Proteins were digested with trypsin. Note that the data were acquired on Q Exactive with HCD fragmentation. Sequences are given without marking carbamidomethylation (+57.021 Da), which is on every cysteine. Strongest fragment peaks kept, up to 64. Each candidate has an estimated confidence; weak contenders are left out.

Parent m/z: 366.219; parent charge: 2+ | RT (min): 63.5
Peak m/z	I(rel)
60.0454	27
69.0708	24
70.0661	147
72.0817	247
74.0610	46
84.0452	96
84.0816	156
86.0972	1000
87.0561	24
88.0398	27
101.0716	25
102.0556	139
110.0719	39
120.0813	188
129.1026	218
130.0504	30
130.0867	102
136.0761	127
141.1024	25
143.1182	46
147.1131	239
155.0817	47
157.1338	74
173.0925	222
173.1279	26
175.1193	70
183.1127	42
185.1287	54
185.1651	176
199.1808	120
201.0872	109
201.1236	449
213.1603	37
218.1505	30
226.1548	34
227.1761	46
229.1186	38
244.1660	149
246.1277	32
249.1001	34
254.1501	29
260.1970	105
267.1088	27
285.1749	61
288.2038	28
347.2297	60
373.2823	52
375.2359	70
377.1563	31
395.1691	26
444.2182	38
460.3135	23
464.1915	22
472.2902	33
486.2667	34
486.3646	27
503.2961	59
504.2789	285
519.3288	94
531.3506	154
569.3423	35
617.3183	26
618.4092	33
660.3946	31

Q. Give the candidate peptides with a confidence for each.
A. AEALSLK - high, 98%

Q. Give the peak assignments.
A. 147.1131 y1+, 260.1970 y2+, 347.2297 y3+, 460.3135 y4+, 531.3506 y5+, 660.3946 y6+, 201.0872 b2+, 129.1026 y1-H2O+, 130.0867 y1-NH3+, 173.0925 a2+, 60.0454 immonium S, 84.0452 immonium E-H2O, 84.0816 immonium K-NH3, 86.0972 immonium L/I, 102.0556 immonium E

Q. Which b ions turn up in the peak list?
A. b2.

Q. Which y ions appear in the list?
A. y1, y2, y3, y4, y5 and y6.

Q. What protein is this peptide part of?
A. IML2-like protein YKR018C (YKR018C, P36114), residues 99 to 105.

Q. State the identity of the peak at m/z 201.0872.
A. Peak at m/z 201.0872, assigned b2+: the first 2 residues (AE), charge 1+.